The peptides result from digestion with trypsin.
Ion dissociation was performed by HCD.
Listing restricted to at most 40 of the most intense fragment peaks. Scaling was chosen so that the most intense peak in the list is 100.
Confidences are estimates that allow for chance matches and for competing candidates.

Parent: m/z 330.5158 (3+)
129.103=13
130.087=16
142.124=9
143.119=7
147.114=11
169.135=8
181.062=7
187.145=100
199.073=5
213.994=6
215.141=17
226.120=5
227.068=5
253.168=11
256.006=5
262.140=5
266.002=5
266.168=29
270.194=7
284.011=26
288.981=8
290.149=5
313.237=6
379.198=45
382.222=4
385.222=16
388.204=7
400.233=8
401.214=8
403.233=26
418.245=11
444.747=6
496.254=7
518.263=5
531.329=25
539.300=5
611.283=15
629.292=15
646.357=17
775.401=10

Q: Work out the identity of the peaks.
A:
129.10 → y1-H2O
130.09 → y1-NH3
147.11 → y1
187.15 → a2
215.14 → b2
262.14 → y2
266.17 → y4^2
270.19 → int(LR)
379.20 → y6-H2O^2
385.22 → int(DLR)
388.20 → y6^2
400.23 → y3-H2O
401.21 → y3-NH3
418.25 → y3
444.75 → y7^2
531.33 → y4
646.36 → y5
775.40 → y6

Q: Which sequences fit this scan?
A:
1. TIEDLRN(+0.98)K [very high]

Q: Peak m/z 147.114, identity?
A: Assignment for m/z 147.114: y1, i.e. the last residue (K), charge 1+.